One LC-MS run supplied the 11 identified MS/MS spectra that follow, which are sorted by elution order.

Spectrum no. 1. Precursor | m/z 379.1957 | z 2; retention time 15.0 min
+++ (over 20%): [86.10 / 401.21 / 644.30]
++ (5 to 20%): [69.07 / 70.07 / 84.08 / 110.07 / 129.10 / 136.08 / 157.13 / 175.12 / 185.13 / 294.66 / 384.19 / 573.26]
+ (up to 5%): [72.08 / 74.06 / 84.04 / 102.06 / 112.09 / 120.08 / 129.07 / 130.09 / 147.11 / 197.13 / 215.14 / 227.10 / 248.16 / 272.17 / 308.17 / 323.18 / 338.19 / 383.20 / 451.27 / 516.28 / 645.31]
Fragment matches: y1 at 175.12, y3 at 401.21, y5 at 573.26, y6 at 644.30, b2 at 185.13, y3-H2O at 383.20, y3-NH3 at 384.19, a2 at 157.13, int(AG) at 129.07, int(PE) at 227.10, imm(P) at 70.07, imm(E-H2O) at 84.04, imm(L/I) at 86.10, imm(E) at 102.06, imm(R-NH3) at 112.09
Candidate: IAGDPER (fairly high, 95%)
Calculated monoisotopic mass: 756.3766 Da
Organism: Mytilus edulis

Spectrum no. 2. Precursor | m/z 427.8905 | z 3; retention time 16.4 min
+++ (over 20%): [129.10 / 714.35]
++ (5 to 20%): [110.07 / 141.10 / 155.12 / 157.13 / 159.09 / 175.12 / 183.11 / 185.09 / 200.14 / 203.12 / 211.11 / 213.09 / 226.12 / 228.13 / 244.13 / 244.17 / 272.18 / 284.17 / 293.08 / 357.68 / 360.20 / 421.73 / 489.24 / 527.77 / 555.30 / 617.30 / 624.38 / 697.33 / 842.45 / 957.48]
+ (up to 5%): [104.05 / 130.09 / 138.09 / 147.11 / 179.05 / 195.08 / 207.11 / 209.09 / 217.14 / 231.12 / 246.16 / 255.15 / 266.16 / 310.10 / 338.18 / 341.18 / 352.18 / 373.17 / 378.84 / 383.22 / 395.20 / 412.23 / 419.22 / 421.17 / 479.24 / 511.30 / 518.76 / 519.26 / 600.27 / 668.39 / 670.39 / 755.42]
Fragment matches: y1 at 175.12, y2 at 246.16, y3 at 360.20, y4 at 489.24, y5 at 617.30, y6 at 714.35, y6^2 at 357.68, y7 at 842.45, y7^2 at 421.73, y8 at 957.48, y8^2 at 479.24, y9^2 at 527.77, y9^3 at 352.18, b2 at 228.13, y5-NH3 at 600.27, y6-NH3 at 697.33, y9-NH3^2 at 519.26, b2-NH3 at 211.11, a2 at 200.14, int(PD-CO) at 185.09, int(PD) at 213.09, int(PQ) at 226.12, int(DK) at 244.13, int(PDK) at 341.18
Candidate: INPDKPQENAR (high, 99%)
Calculated monoisotopic mass: 1280.6473 Da
Organism: Mytilus edulis

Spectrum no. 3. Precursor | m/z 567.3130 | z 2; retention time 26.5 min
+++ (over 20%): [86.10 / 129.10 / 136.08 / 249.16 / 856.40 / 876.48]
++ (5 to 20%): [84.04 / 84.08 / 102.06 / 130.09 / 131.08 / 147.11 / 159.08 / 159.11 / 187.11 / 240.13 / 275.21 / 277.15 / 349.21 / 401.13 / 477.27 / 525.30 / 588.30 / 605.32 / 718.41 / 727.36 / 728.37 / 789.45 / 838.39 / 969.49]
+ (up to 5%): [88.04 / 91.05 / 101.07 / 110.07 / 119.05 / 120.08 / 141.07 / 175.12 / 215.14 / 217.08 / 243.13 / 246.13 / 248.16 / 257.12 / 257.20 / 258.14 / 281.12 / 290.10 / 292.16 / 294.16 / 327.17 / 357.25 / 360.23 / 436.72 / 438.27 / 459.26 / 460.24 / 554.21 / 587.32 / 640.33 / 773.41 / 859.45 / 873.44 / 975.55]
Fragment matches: y1 at 147.11, y2 at 248.16, y3 at 349.21, y4 at 477.27, y5 at 605.32, y6 at 718.41, y7 at 789.45, y8 at 876.48, y9 at 975.55, b2 at 159.08, b3 at 258.14, y1-H2O at 129.10, y1-NH3 at 130.09, y4-H2O at 459.26, y4-NH3 at 460.24, y5-H2O at 587.32, y5-NH3 at 588.30, y8-NH3 at 859.45, b2-H2O at 141.07, b3-H2O at 240.13, b4-H2O at 327.17, b7-NH3 at 640.33, b10-H2O at 969.49, a2 at 131.08, imm(Q-NH3) at 84.04, imm(K-NH3) at 84.08, imm(L/I) at 86.10, imm(Q) at 101.07
Candidate: ASVSAIQQTTK (high, 99%)
Calculated monoisotopic mass: 1132.6088 Da

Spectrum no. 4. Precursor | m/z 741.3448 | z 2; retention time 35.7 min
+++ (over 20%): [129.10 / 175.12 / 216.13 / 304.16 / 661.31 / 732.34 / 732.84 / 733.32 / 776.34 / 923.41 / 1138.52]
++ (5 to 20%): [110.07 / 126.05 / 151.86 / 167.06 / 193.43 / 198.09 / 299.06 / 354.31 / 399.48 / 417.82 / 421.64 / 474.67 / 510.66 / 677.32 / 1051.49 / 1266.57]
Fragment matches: y1 at 175.12, y2 at 304.16, y5 at 661.31, y6 at 776.34, y7 at 923.41, y8 at 1051.49, y9 at 1138.52, y11 at 1266.57, y12^2 at 677.32, b2-H2O at 198.09, prec-H2O^2 at 732.34, prec-NH3^2 at 732.84, int(SK) at 216.13
Candidate: QSGASKFDEVEER (high, 99%)
Calculated monoisotopic mass: 1480.6794 Da
Organism: Mytilus edulis

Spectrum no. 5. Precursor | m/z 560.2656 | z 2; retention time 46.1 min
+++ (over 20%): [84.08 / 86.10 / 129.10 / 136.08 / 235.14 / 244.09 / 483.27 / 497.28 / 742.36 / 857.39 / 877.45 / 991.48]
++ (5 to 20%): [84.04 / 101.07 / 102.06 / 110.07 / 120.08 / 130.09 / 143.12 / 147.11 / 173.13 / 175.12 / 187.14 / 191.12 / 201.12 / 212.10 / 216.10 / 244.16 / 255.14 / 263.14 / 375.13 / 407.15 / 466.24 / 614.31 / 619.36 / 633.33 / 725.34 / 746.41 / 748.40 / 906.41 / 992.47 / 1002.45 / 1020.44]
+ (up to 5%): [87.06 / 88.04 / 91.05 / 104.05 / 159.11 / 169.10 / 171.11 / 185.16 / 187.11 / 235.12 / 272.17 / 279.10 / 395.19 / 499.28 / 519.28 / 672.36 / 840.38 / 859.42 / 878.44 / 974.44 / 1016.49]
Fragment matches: y1 at 175.12, y2 at 272.17, y4 at 483.27, y5 at 614.31, y6 at 742.36, y7 at 857.39, y8 at 1020.44, b2 at 263.14, y2-NH3 at 255.14, y4-NH3 at 466.24, y6-NH3 at 725.34, y8-H2O at 1002.45, a2 at 235.14, int(PN) at 212.10, int(DQ-CO) at 216.10, int(DQ) at 244.09, int(YD) at 279.10, int(DQM) at 375.13, int(YDQ) at 407.15, imm(Q-NH3) at 84.04, imm(N) at 87.06, imm(D) at 88.04, imm(Q) at 101.07, imm(M) at 104.05, imm(Y) at 136.08
Candidate: VYDQMPNPR (high, 99%)
Calculated monoisotopic mass: 1118.5179 Da
Organism: Mytilus edulis

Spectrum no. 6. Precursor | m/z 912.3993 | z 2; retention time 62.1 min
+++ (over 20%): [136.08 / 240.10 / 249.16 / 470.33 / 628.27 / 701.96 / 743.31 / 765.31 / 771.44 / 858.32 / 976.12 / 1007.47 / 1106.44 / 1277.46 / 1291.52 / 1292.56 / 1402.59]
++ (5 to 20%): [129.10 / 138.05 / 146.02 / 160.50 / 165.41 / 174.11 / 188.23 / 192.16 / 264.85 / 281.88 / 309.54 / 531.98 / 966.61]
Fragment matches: y5 at 628.27, y7 at 858.32, y9 at 1106.44, y11 at 1291.52, y1-H2O at 129.10, y13-H2O^2 at 765.31, a2 at 249.16, imm(Y) at 136.08
Candidate: LYQQGQTFDDGC[+57.0215]TYK (fairly high, 90%)
Calculated monoisotopic mass: 1822.7832 Da
Organism: Mytilus edulis

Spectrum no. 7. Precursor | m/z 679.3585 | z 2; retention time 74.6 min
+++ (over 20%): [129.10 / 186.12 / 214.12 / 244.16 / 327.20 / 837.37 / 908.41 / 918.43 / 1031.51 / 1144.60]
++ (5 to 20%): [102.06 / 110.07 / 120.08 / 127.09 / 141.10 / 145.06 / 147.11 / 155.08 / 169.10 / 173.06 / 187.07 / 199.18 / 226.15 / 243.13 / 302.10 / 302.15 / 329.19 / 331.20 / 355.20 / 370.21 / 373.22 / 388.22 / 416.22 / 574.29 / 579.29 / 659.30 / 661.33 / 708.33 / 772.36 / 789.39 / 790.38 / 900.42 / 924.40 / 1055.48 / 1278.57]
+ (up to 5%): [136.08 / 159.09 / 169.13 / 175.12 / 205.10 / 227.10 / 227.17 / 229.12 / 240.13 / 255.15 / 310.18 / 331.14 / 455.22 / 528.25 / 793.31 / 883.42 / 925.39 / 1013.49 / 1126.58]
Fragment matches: y1 at 147.11, y2 at 244.16, y3 at 331.20, y4 at 388.22, y5 at 574.29, y6 at 661.33, y7 at 789.39, y8 at 918.43, y9 at 1031.51, y10 at 1144.60, b2 at 214.12, b3 at 327.20, y1-H2O at 129.10, y2-H2O at 226.15, y4-H2O at 370.21, y7-NH3 at 772.36, y8-H2O at 900.42, y9-H2O at 1013.49, y10-H2O at 1126.58, b3-NH3 at 310.18, a2 at 186.12, int(GS) at 145.06, int(II-CO) at 199.18, int(II) at 227.17, int(IE) at 243.13, int(SWG) at 331.14, imm(E) at 102.06, imm(W) at 159.09
Candidate: NVIIEQSWGSPK (high, 99%)
Calculated monoisotopic mass: 1356.7038 Da
Organism: Mytilus edulis

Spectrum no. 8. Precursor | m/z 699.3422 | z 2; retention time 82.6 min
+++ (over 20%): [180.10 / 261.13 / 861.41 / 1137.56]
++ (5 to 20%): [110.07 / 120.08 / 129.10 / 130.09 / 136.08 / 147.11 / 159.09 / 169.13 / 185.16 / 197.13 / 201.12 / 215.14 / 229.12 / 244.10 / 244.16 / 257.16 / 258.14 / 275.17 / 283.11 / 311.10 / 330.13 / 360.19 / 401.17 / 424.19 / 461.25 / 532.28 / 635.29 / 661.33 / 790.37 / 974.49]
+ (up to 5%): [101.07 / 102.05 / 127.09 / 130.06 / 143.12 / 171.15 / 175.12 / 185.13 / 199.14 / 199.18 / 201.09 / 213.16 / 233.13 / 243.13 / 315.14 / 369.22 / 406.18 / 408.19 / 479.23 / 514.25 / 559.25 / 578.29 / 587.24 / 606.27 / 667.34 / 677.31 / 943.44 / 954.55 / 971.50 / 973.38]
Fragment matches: y1 at 147.11, y2 at 275.17, y3 at 461.25, y4 at 532.28, y5 at 661.33, y6 at 790.37, y7 at 861.41, y8 at 974.49, y9 at 1137.56, b2 at 261.13, b3 at 424.19, y1-H2O at 129.10, y1-NH3 at 130.09, y2-H2O at 257.16, y2-NH3 at 258.14, b2-CH4SO at 197.13, b3-CH4SO at 360.19, b3-H2O at 406.18, a2 at 233.13, prec-CH4SO^2 at 667.34, int(AEE) at 330.13, int(AEEA) at 401.17, imm(Q) at 101.07, imm(E) at 102.05, imm(Y) at 136.08, imm(W) at 159.09
Candidate: IM[+15.9949]YLAEEAWQK (high, 99%)
Calculated monoisotopic mass: 1396.6697 Da

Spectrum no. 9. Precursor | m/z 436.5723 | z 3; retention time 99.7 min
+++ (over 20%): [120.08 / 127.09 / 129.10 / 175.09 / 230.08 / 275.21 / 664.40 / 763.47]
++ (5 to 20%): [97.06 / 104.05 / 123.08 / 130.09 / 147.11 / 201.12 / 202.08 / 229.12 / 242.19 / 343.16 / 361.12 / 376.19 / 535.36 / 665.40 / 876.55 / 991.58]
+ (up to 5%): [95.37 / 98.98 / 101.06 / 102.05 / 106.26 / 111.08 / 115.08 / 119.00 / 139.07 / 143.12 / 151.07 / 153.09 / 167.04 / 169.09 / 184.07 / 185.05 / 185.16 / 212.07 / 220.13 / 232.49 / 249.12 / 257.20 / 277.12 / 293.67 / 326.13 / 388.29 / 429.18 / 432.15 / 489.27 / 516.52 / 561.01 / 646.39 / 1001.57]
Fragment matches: y1 at 147.11, y2 at 275.21, y3 at 388.29, y4 at 535.36, y5 at 664.40, y6 at 763.47, y7 at 876.55, y8 at 991.58, b4 at 432.15, y1-H2O at 129.10, y1-NH3 at 130.09, y2-H2O at 257.20, y5-H2O at 646.39, a2 at 175.09, int(NDL) at 343.16, int(MND) at 361.12, int(VEF) at 376.19, int(LVEF) at 489.27, imm(E) at 102.05, imm(M) at 104.05, imm(F) at 120.08
Candidate: AMNDLVEFLKK (high, 99%)
Calculated monoisotopic mass: 1306.6955 Da
Organism: Mytilus edulis

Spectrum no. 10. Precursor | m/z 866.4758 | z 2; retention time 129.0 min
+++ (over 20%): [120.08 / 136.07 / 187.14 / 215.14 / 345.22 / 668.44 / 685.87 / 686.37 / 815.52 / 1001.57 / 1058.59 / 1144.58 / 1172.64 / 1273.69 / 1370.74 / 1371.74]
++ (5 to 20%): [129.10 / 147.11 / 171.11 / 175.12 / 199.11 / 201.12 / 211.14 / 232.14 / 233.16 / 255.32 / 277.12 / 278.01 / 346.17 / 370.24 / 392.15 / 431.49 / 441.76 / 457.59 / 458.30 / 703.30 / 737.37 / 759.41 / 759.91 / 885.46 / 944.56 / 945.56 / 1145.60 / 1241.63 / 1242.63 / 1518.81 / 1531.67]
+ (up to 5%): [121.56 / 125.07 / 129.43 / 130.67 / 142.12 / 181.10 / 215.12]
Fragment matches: y1 at 175.12, y2 at 232.14, y3 at 345.22, y4 at 458.30, y6 at 668.44, y7 at 815.52, y8 at 944.56, y9 at 1001.57, y10 at 1058.59, y11 at 1172.64, y12 at 1273.69, y13 at 1370.74, y13^2 at 685.87, y14^2 at 759.41, b2 at 215.14, a2 at 187.14, int(LG) at 171.11, int(PT-H2O) at 181.10, int(PT) at 199.11, int(PL) at 211.14, int(EF) at 277.12, int(FPT) at 346.17, imm(F) at 120.08, y8 13C at 945.56, y13 13C at 1371.74
Candidate: TIFPTNGGEFPLILGR (high, 99%)
Calculated monoisotopic mass: 1730.9356 Da
Organism: Mytilus edulis

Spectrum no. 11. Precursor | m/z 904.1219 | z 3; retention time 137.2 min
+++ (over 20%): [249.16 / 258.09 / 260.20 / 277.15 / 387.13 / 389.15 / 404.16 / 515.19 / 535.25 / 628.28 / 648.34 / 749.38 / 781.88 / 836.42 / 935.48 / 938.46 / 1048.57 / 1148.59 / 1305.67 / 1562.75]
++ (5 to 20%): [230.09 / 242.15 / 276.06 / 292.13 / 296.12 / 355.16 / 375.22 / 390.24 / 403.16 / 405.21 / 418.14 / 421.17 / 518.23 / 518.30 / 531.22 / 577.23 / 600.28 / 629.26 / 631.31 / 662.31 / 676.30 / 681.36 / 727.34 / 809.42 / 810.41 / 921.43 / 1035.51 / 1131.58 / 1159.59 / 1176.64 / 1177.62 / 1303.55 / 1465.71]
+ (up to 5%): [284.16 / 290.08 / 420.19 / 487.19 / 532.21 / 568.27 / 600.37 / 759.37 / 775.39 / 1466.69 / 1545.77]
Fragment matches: y2 at 260.20, y3 at 375.22, y4 at 535.25, y5 at 648.34, y6 at 749.38, y7 at 836.42, y8 at 935.48, y9 at 1048.57, y10 at 1176.64, y11 at 1305.67, y12 at 1465.71, y13 at 1562.75, y13^2 at 781.88, b2 at 277.15, b3 at 390.24, b4 at 518.30, b5 at 681.36, b6 at 809.42, b7 at 938.46, b8 at 1035.51, b9 at 1148.59, y4-NH3 at 518.23, y5-NH3 at 631.31, y10-NH3 at 1159.59, b7-NH3 at 921.43, b9-NH3 at 1131.58, a2 at 249.16, int(PC[+57.0215]-CO) at 230.09, int(LQ) at 242.15, int(PC[+57.0215]) at 258.09, int(C[+57.0215]D) at 276.06, int(C[+57.0215]E) at 290.08, int(QY) at 292.13, int(QEP) at 355.16, int(PC[+57.0215]E) at 387.13, int(LC[+57.0215]D) at 389.15, int(YQE-H2O) at 403.16, int(LQY) at 405.21, int(C[+57.0215]EQ) at 418.14, int(QYQ) at 420.19, int(YQE) at 421.17, int(PC[+57.0215]EQ) at 515.19, int(C[+57.0215]EQL) at 531.22, int(PC[+57.0215]EQL) at 628.28, int(PC[+57.0215]EQLV) at 727.34
Candidate: YLLQYQEPIPC[+57.0215]EQLVSTLC[+57.0215]DIK (high, 99%)
Calculated monoisotopic mass: 2709.3394 Da
Organism: Mytilus edulis

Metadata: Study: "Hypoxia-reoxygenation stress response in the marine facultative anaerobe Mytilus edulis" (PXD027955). The specimen is from Mytilus edulis. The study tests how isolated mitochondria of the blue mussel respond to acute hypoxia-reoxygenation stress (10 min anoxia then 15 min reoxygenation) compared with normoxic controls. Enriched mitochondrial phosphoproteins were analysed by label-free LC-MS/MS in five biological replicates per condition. Conditions of this sample: material: digestive gland mitochondria; extract: phosphoprotein enrichment; treatment: normoxic control. The peptides result from digestion with trypsin. The peptides were measured on Q Exactive.